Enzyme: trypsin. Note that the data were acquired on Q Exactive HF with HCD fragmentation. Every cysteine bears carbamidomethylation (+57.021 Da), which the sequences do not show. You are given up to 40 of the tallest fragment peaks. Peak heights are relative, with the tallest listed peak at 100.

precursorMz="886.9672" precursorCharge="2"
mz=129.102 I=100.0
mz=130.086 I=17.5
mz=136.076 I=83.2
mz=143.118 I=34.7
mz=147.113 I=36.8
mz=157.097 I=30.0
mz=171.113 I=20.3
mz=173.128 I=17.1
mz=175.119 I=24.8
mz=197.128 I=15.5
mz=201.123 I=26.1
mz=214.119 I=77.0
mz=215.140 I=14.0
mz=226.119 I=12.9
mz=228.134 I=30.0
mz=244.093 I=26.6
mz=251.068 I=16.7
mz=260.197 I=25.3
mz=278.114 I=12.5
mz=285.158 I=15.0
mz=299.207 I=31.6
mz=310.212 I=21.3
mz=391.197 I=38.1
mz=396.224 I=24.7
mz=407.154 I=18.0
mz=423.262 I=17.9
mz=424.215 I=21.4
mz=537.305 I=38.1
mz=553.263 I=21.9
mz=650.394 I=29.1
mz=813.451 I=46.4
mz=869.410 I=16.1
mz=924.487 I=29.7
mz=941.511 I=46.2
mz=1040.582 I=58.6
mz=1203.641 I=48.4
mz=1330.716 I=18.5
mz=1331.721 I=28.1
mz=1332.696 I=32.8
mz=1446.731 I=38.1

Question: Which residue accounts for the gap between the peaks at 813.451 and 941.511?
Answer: They sit 128.060 apart, and that matches glutamine (Q) (residue mass 128.059).

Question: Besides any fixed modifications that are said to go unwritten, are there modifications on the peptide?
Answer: Negative.

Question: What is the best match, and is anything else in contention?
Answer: GVGLNEYVQYLNYLK
Estimated confidence: secure, 99%

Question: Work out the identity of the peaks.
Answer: a2+ at 129.102, imm. Y at 136.076, b3+ at 214.119, y8+ at 1040.582, y9+ at 1203.641, y6+ at 813.451, y7+ at 941.511, int(YVQ) at 391.197, y4+ at 537.305, y11+ at 1446.731, y1+ at 147.113, int(GL-CO) at 143.118, y10+ at 1332.696, b2+ at 157.097, int(LN) at 228.134, y7-NH3+ at 924.487, y5+ at 650.394, int(NE) at 244.093, y2+ at 260.197, b6-NH3+ at 553.263, b5-NH3+ at 424.215, int(GL) at 171.113, int(NEY) at 407.154, y3+ at 423.262, y1-NH3+ at 130.086, int(GLN) at 285.158, int(NY) at 278.114

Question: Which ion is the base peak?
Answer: The identity of the m/z 129.102 peak is a2+: the first 2 residues (GV), charge 1+, minus CO.

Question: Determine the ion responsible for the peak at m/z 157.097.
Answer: The ion observed at m/z 157.097 is b2+. It represents the first 2 residues (GV), charge 1+.

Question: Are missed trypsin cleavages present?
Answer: Zero missed sites.